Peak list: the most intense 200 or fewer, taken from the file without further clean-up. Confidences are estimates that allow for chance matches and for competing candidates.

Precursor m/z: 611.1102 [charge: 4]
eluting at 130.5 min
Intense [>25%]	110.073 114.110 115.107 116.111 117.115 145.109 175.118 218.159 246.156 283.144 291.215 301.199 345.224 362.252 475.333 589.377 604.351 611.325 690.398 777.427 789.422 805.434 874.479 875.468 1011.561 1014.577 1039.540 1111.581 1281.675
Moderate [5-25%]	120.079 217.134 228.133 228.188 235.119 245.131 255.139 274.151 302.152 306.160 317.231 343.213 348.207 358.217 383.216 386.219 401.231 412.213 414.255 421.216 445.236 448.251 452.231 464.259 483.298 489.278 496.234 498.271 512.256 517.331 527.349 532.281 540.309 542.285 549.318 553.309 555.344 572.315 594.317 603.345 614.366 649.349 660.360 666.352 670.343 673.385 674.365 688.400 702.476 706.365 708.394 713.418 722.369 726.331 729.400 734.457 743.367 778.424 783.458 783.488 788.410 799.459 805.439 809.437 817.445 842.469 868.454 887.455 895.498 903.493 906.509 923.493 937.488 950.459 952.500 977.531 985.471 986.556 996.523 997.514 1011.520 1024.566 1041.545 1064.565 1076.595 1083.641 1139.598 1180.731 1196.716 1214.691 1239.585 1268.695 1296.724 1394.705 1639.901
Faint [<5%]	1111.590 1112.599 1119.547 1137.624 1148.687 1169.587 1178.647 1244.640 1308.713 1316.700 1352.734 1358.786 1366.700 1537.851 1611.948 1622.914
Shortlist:
#1 (+144.10)-TVPLGTEMLK(+144.10)PGQVLNLAK(+144.10) | confident, 99%
Mods: an iTRAQ 4-plex tag on the N-terminus, an iTRAQ 4-plex tag on K10 and an iTRAQ 4-plex tag on K19
Molecular formula: C102[13C]9H193N26[15N]3O29S
Calculated monoisotopic mass: 2440.4453 Da
Precursor error: -13.7 ppm
Explained intensity: 24%
Bond coverage: 9 of 18
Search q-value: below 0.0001
Neutral mass: 2440.412 Da
Assignments: 362.25 = y2, 291.22 = y1, 116.11 = reporter, 117.12 = reporter, 246.16 = b1, 114.11 = reporter, 589.38 = y4, 345.22 = b2, 115.11 = reporter, 145.11 = whole tag, 218.16 = a1, 475.33 = y3, 842.47 = b7, 713.42 = b6, 1083.64 = y9, 317.23 = a2, 1358.79 = b10, 1622.91 = b13-H2O

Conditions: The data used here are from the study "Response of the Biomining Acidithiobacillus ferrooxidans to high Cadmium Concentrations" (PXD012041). Taxonomy: Acidithiobacillus ferrooxidans ATCC 53993. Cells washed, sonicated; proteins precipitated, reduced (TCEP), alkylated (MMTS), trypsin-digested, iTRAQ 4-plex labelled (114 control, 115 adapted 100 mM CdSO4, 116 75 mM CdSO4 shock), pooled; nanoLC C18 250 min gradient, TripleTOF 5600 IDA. Recorded for this sample: strain: ATCC 53993; material: cells; itraq mix: control (114), adapted to 100 mM CdSO4 (115), 60 min shock in 75 mM CdSO4 (116). enzyme=trypsin. What were the spectra measured on? TripleTOF 5600.